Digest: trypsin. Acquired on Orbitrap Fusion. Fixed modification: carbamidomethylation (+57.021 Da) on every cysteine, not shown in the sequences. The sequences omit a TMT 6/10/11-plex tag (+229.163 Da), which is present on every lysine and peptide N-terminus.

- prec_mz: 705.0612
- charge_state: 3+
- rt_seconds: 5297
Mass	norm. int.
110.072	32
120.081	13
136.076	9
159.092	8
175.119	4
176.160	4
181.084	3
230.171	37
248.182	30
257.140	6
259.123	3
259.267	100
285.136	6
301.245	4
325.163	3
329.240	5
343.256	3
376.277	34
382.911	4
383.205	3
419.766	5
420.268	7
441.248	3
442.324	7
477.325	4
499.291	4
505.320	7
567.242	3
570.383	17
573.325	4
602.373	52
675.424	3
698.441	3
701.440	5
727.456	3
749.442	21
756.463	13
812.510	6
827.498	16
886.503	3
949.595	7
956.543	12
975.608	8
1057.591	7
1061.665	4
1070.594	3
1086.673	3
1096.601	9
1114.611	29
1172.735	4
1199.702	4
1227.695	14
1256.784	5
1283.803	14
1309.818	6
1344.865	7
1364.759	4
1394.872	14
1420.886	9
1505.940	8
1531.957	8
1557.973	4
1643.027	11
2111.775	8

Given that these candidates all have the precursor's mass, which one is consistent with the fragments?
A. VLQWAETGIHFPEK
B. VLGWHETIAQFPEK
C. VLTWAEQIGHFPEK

A.

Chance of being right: 90%
Fragment ions: 110.07 -> H immonium | 120.08 -> F immonium | 159.09 -> W immonium | 230.17 -> whole tag | 257.14 -> internal-HF-28 | 285.14 -> internal-HF | 301.25 -> a_1 | 329.24 -> b_1 | 376.28 -> y_1 | 442.32 -> b_2 | 505.32 -> y_2 | 570.38 -> b_3 | 602.37 -> y_3 | 749.44 -> y_4 | 756.46 -> b_4 | 827.50 -> b_5 | 886.50 -> y_5 | 956.54 -> b_6 | 1057.59 -> b_7 | 1096.60 -> b_8-18 | 1114.61 -> b_8 | 1199.70 -> a_9 | 1227.70 -> b_9 | 1364.76 -> b_10